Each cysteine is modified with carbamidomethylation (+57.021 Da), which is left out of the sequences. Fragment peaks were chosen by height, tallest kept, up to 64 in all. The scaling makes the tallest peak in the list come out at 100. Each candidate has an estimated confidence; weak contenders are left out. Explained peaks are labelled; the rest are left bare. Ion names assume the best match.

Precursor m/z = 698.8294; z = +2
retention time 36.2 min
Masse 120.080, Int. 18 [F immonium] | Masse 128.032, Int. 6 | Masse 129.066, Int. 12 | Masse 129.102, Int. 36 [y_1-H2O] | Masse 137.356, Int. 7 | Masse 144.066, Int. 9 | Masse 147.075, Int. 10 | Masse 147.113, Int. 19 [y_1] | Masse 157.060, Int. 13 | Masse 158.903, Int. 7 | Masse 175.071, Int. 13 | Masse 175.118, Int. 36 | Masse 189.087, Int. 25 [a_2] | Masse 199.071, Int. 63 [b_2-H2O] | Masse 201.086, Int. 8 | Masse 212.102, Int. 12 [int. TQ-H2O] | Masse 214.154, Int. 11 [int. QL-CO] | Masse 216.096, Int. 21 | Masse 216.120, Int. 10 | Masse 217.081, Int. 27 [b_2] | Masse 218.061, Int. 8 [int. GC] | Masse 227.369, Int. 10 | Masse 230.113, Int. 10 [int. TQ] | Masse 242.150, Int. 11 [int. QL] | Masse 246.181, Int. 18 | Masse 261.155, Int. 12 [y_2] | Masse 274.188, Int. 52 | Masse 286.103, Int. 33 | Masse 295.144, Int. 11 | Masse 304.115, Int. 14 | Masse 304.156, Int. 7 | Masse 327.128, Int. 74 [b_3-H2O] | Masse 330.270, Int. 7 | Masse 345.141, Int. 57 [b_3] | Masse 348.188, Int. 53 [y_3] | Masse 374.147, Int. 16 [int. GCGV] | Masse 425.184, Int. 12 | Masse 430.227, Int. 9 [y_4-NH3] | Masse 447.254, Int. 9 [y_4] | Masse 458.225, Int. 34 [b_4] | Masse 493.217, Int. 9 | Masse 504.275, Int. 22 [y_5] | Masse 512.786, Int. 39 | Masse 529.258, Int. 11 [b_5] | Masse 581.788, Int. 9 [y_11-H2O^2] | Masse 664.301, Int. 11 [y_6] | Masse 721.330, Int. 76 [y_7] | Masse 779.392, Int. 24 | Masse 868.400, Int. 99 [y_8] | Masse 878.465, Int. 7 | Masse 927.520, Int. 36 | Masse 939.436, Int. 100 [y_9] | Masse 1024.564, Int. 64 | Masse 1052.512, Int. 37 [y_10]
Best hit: DTQLAFGCGVSNK
Match probability: 0.99
Modifications: only the fixed ones | Formula: C58H93N17O21S | Calculated mass: 1395.6453 Da | Error: -0.7 ppm | Bonds covered: 11 of 12 | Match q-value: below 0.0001 | Protein: Transmembrane protein 104 (TMEM104, Q8NE00) | Protein positions: 448-460 | Organism: Homo sapiens | Neutral mass: 1395.644 Da | Residues the ladder does not order: D1-T2

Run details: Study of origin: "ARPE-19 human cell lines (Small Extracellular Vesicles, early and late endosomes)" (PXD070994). The biological material was derived from Homo sapiens. Fractions in SDS/DTT were cleaned with 8 M urea on filter columns, reduced and alkylated, then trypsin-digested overnight. Nano-LC on in-house C18 columns with a 113 min gradient, positive-mode top-15 DDA HCD on an Orbitrap; label-free. Recorded for this sample: strain: ARPE-19; material: late endosomes; genotype: wild type. Enzyme: trypsin. The data come from Q Exactive HF.